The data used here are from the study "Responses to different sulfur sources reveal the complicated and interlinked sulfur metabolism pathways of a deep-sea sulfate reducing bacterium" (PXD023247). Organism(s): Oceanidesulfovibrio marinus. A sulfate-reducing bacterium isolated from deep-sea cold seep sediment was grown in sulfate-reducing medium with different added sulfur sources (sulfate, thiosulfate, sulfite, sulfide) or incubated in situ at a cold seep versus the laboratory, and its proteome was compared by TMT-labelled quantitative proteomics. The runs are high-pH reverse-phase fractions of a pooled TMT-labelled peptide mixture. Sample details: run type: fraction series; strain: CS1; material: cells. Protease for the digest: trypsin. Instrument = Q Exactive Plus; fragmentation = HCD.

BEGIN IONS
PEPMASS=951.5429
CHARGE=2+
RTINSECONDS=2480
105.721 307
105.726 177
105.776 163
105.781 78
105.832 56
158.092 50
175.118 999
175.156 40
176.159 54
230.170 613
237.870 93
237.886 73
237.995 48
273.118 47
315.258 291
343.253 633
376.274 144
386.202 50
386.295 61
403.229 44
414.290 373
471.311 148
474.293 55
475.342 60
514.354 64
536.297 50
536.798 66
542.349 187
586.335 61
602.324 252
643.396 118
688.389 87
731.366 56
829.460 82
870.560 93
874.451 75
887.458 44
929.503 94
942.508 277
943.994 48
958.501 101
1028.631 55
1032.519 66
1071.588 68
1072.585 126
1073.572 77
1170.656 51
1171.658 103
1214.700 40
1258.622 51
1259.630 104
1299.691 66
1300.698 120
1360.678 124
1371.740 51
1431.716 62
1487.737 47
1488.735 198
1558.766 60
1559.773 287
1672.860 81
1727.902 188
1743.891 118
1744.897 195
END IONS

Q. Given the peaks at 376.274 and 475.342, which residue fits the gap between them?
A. A residue mass of 99.068, that of valine (V), matches the observed gap of 99.068.

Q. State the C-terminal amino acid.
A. Lysine, symbol K.

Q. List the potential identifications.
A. [TMT6plex]-IMVDADGTPQGIVK[TMT6plex]
Match probability: 0.99
Lower-ranked matches: none found

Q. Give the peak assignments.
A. 343.253 b1, 230.170 intact tag, 315.258 a1, 376.274 y1, 870.560 y6, 688.389 b4, 874.451 b6, 1032.519 b8, 475.342 y2, 1028.631 y8, 474.293 b2, 1214.700 y10
Probable co-eluting peptide: [TMT6plex]-LAGATGEELVEAQLDR (2+, m/z 951.01): 175.118 y1, 403.229 y3, 414.290 b2, 471.311 b3, 542.349 b4, 602.324 y5, 643.396 b5, 731.366 y6, 829.460 b7, 958.501 b8, 1071.588 b9, 1170.656 b10, 1258.622 y11, 1299.691 b11, 1487.737 y14, 1558.766 y15